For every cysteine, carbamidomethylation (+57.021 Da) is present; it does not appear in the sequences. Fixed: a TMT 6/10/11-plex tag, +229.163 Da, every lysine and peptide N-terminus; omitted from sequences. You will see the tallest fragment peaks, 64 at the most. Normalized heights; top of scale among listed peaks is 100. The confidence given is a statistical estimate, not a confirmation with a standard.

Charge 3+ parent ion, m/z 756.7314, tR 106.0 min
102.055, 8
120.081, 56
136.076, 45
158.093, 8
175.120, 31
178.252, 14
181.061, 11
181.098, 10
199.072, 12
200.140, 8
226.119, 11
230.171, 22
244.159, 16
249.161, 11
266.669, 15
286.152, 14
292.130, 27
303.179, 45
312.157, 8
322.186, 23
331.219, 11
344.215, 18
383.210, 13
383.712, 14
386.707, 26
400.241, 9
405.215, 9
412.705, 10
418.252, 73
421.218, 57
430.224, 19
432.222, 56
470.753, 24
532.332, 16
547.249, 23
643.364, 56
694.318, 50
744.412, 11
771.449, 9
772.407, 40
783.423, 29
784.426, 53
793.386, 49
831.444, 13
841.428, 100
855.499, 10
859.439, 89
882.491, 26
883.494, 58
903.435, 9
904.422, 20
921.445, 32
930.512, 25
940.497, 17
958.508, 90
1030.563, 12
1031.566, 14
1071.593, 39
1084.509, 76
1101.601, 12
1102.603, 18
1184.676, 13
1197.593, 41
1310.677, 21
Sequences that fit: {"TSPQESVILYQVFDEQR": 0.99}
PTMs: only the fixed ones | Molecular formula: C98[13C]4H159N24[15N]O33 | Calculated monoisotopic mass: 2267.1637 Da | Error: +3.8 ppm | Explained intensity: 69% | Cleavages seen: 15 of 16 | Source protein: ResB family protein (Dhaf_3358, B8G2M6) | Residues: 310-326 | Taxon: Desulfitobacterium hafniense | Measured neutral mass: 2267.172 Da
Annotation:
* 175.120 = y1
* 303.179 = y2
* 432.222 = y3
* 547.249 = y4
* 694.318 = y5
* 793.386 = y6
* 921.445 = y7
* 1084.509 = y8
* 1197.593 = y9
* 1310.677 = y10
* 331.219 = b1
* 418.252 = b2
* 643.364 = b4
* 772.407 = b5
* 859.439 = b6
* 958.508 = b7
* 1071.593 = b8
* 1184.676 = b9
* 158.093 = y1-NH3
* 286.152 = y2-NH3
* 903.435 = y7-H2O
* 904.422 = y7-NH3
* 400.241 = b2-H2O
* 841.428 = b6-H2O
* 940.497 = b7-H2O
* 744.412 = a5
* 831.444 = a6
* 930.512 = a7
* 226.119 = internal-PQ
* 292.130 = internal-YQ
* 405.215 = internal-LYQ
* 102.055 = Imm-E
* 120.081 = Imm-F
* 136.076 = Imm-Y
* 230.171 = cleaved tag

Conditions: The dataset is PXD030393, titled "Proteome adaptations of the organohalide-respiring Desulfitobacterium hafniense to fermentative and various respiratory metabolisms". The specimen is from Desulfitobacterium hafniense DCB-2. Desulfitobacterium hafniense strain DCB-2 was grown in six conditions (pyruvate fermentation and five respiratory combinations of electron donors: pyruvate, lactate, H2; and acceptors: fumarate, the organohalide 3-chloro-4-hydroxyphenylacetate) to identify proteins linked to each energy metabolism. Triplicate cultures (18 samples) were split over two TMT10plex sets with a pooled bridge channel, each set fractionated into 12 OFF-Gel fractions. The peptides come from proteins digested with trypsin. Fragmentation by HCD; spectra measured on Orbitrap Fusion Lumos.